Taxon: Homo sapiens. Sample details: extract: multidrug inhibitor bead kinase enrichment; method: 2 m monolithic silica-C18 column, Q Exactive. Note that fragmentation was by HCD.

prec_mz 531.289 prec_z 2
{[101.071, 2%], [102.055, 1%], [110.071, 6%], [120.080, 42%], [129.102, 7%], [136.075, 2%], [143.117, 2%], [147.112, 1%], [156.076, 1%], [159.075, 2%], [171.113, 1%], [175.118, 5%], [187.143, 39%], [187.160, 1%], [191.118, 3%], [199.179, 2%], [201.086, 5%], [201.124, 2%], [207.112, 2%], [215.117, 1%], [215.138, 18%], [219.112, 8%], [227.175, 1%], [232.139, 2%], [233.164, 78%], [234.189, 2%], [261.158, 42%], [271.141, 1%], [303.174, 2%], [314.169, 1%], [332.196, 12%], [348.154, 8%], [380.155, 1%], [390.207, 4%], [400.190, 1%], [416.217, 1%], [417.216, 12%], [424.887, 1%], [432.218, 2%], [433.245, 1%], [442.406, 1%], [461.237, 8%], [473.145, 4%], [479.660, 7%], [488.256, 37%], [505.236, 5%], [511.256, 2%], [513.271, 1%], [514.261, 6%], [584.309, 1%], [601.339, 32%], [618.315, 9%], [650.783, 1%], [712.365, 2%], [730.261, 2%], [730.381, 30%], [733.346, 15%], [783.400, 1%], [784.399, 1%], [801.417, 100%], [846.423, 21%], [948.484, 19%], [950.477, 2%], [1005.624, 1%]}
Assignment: IFAELANAGR
Conf.: 99%
Modifications: none
Chemical formula: C47H76N14O14
Calculated mass: 1060.5665 Da
Explained intensity: 71%
Ions assigned:
102.055,Imm-E
120.080,Imm-F
175.118,y1
191.118,FA-CO internal
201.086,AE internal
219.112,FA internal
232.139,y2
233.164,a2
261.158,b2
303.174,y3
314.169,AEL internal
332.196,b3
348.154,FAE internal
400.190,y4-NH3
417.216,y4
433.245,a4
461.237,b4
488.256,y5
584.309,y6-NH3
601.339,y6
712.365,y7-H2O
730.381,y7
783.400,y8-H2O
801.417,y8
948.484,y9